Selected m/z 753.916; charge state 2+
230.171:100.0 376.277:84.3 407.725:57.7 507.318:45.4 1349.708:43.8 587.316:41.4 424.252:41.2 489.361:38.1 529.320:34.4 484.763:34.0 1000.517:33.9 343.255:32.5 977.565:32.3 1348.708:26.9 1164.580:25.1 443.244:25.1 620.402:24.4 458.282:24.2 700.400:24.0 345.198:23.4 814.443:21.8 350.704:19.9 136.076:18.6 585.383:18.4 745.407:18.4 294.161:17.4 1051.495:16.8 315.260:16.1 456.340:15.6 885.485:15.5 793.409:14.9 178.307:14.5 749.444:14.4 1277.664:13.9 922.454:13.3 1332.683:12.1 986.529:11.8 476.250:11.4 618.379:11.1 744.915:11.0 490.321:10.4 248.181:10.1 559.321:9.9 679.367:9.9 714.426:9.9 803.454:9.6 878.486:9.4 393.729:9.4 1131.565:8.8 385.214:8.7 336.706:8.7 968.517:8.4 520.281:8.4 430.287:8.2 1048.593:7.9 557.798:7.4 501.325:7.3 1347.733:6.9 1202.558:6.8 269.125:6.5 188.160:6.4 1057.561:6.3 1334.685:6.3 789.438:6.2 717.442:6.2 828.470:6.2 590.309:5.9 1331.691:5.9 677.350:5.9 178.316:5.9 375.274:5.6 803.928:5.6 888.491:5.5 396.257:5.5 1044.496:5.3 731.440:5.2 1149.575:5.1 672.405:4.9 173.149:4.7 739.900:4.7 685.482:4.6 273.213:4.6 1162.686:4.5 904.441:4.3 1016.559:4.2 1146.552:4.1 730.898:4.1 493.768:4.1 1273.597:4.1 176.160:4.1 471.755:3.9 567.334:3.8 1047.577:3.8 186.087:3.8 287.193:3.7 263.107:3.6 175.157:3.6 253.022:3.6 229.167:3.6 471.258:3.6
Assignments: 376.277 -> y(1), 507.318 -> y(2), 679.367 -> y(4), 793.409 -> y(5), 922.454 -> y(6), 1051.495 -> y(7), 1164.580 -> y(8), 343.255 -> b(1), 456.340 -> b(2), 585.383 -> b(3), 714.426 -> b(4), 828.470 -> b(5), 885.485 -> b(6), 1000.517 -> b(7), 1131.565 -> b(8), 904.441 -> y(6)-18, 315.260 -> a(1), 744.915 -> precursor-18^2, 745.407 -> precursor-17^2, 230.171 -> tag ion
Proposed peptide: [TMT6plex]-LLEENGDMK[TMT6plex]
Probability correct: 99%
Mods: a TMT 6/10/11-plex tag on the N-terminus and a TMT 6/10/11-plex tag on K9
Explained intensity: 34%
Measured neutral mass: 1505.817 Da
Residues whose order the peaks leave open: none

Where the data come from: Source species: Arabidopsis thaliana. Conditions of this sample: strain: Col-4; material: seedlings; genotype: wild type; medium: half-strength Murashige and Skoog, 1% sucrose, agar; fraction: 5. Proteolytic enzyme: trypsin. Spectra were recorded on Orbitrap Fusion Lumos using HCD fragmentation.